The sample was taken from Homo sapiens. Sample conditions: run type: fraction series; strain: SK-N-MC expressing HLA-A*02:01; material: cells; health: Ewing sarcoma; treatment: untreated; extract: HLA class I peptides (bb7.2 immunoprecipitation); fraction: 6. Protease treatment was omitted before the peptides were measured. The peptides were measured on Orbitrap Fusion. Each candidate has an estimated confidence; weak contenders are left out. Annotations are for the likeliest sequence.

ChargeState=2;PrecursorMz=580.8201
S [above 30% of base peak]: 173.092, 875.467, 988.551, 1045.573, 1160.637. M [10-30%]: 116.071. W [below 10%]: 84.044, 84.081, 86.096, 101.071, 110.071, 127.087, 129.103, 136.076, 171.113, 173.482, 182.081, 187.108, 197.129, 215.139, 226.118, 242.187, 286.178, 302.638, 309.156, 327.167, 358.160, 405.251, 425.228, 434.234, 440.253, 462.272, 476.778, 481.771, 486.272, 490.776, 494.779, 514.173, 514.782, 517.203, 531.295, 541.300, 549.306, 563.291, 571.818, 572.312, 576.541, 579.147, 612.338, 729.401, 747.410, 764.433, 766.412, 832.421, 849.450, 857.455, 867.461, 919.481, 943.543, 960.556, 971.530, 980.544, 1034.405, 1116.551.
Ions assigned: 116.071 -> y1 +P; 173.092 -> y2 +G; 286.178 -> y3 +I; 612.338 -> y6 +PTQ; 242.187 -> b2 +KL; 405.251 -> b3 +Y; 462.272 -> b4 +G; 549.306 -> b5 +S; 747.410 -> b7 +PT; 875.467 -> b8 +Q; 988.551 -> b9 +I; 494.779 -> b9++; 1045.573 -> b10 +G; 531.295 -> b5-H2O; 729.401 -> b7-H2O; 857.455 -> b8-H2O; 971.530 -> b9-NH3; 514.782 -> b10-NH3++; 960.556 -> a9; 571.818 -> precursor-H2O++; 572.312 -> precursor-NH3++; 1160.637 -> precursor; 171.113 -> int. IG; 309.156 -> int. PTQ-H2O; 327.167 -> int. PTQ; 440.253 -> int. PTQI; 84.044 -> imm. Q-NH3; 84.081 -> imm. K-NH3; 86.096 -> imm. L/I; 101.071 -> imm. Q; 136.076 -> imm. Y
Leading candidate: KLYGSPTQIGP (firm, 99%)
PTMs: none
Calculated mass: 1159.6237 Da
Share of listed intensity explained: 82%
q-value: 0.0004
Source protein: Putative Polycomb group protein ASXL2 (ASXL2, Q76L83)
Taxon: Homo sapiens
Precursor neutral mass: 1159.626 Da
Stretches of unproven order: K1-L2, P6-T7
Probably co-isolated: KLDPSPQTIY, 2+, precursor 581.31. Ions: 182.081 -> y1; 541.300 -> b5; 766.412 -> b7; 867.461 -> b8; 980.544 -> b9